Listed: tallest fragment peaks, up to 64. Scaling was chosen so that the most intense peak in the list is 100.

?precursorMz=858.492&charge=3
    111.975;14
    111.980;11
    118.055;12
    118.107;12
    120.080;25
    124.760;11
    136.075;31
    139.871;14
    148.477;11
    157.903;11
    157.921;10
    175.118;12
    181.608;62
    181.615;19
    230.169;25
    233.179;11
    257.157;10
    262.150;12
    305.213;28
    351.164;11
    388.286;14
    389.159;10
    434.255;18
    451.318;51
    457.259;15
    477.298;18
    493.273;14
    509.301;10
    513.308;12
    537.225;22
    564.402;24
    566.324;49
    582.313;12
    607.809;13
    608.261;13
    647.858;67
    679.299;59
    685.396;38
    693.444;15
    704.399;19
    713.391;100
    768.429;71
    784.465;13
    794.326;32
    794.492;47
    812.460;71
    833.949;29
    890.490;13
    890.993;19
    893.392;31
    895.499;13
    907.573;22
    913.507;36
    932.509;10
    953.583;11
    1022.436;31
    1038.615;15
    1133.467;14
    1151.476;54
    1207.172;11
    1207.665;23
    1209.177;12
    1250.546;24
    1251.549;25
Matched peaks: intact tag 305.213, b1 434.255, y1 451.318, b3++ 477.298, y2 564.402, b6++ 647.858, y3 693.444, b7++ 704.399, b8++ 768.429, y4 794.492, b9++ 833.949, b10++ 890.490, b10++ isotope 890.993, y5 907.573, b11-NH3++ 932.509, b3 953.583, y6 1038.615
Sequence: [+304.2071]-ESK[+304.2071]PEDIQMITELK[+304.2071] 0.99
Formula: C95[13C]21H196N20[15N]6O35S | Explained intensity: 30% | Cleavages seen: 10 of 13 | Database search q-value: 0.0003 | From protein: Protein FAM184A (FAM184A, Q8NB25) | Residues: 984-997 | Taxon: Homo sapiens | Order not shown by the fragments: S2-K3, P4-D6

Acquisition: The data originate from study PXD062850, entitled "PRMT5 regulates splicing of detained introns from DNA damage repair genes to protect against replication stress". This sample is of Homo sapiens origin. Sample conditions: material: Merkel cell carcinoma cells. Proteolysis was carried out with trypsin. Fragmentation was carried out by HCD, with Orbitrap Eclipse as the instrument.